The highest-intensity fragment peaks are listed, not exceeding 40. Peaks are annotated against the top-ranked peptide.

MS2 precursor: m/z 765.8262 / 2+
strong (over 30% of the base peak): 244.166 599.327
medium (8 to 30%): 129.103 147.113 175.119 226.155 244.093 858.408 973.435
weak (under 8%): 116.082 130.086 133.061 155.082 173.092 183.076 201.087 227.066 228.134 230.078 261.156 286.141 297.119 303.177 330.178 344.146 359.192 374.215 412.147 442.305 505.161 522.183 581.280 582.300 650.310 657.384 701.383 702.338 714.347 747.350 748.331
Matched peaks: {"y1 +R": 175.119, "y2 +Q": 303.177, "y3 +A": 374.215, "y5 +PQ": 599.327, "y6 +D": 714.347, "y8 +GS": 858.408, "y9 +D": 973.435, "b2 +EA": 201.087, "y5-NH3": 582.300, "b2-H2O": 183.076, "b3-H2O": 297.119, "b4-H2O": 412.147, "a2": 173.092}
Best candidate: EANDQDGSDPQAQR 99%
Mods: none | Molecular formula: C58H91N21O28 | Calculated monoisotopic mass: 1529.6342 Da | Backbone bonds with an ion: 8 of 13 | Source protein: HEAT repeat-containing protein 1 homolog (toe-1, Q23495) | Position in protein: 981-994 | Order taken from the database: E1-A2, N3-Q5, G7-S8, P10-Q11

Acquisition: The study covers Caenorhabditis elegans and Homo sapiens. The protease used was trypsin. The mass spectrometer used was Q Exactive HF, with HCD as the fragmentation method.